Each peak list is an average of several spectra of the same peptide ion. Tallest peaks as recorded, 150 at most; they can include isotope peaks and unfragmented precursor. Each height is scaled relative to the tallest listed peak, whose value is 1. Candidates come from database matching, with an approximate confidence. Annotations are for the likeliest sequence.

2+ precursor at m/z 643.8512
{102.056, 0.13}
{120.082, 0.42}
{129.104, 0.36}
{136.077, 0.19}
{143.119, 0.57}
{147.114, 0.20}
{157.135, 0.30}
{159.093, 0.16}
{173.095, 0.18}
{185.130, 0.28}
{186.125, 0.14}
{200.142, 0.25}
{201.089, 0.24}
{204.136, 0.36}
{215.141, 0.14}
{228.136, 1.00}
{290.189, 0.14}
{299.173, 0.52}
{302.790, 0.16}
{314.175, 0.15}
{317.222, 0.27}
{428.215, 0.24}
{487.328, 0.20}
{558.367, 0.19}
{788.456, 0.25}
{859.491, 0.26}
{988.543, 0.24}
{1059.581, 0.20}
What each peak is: [(102.056, "immonium E"), (129.104, "y1-H2O"), (147.114, "y1"), (157.135, "int IA-CO"), (173.095, "int AT"), (185.130, "int IA"), (186.125, "y2-H2O"), (200.142, "a2"), (201.089, "int AE"), (204.136, "y2"), (228.136, "b2"), (299.173, "b3"), (314.175, "int IAE"), (317.222, "y3"), (428.215, "b4"), (487.328, "y5"), (558.367, "y6"), (788.456, "y8"), (859.491, "y9"), (988.543, "y10"), (1059.581, "y11")]
Best match: [Carbamyl]-AIAEATEAGLLGK [99%]
Chemical formula: C55H95N15O20; Calculated monoisotopic mass: 1285.6878 Da; Share of listed intensity explained: 77%; Backbone bonds with an ion: 9 of 12

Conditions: Sampled organism(s): Escherichia coli. Fragmentation | HCD.